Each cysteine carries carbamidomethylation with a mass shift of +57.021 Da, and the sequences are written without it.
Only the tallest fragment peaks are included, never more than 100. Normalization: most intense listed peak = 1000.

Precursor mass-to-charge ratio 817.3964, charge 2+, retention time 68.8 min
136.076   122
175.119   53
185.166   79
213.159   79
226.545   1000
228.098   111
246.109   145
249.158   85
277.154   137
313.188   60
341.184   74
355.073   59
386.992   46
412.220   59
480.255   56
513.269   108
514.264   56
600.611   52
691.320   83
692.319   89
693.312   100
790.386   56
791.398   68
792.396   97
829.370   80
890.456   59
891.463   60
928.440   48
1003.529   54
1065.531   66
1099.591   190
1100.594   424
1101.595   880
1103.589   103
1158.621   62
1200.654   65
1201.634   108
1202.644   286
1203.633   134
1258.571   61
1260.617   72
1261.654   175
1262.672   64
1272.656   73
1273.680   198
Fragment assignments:
y1 +R	175.12
y4 +FAS	480.26
y7 +YAD	829.37
y8 +V	928.44
y11 +QDS	1258.57
b2 +IY	277.15
a2	249.16
immonium Y	136.08
Assignment: IYVQDSVYADFASR
ID confidence: 90%
PTMs: none
Molecular formula: C74H108N18O24
Calculated mass: 1632.7784 Da
Error: -0.1 ppm
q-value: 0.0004
Order taken from the database: I1-Y2, Q4-S6, Y8-D10, F11-S13

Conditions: The sample analysed here came from Fomitopsis pinicola. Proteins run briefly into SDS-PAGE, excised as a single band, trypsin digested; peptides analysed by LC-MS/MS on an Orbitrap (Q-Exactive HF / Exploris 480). Peptides were produced with trypsin as the protease. Instrument: Orbitrap Exploris 480.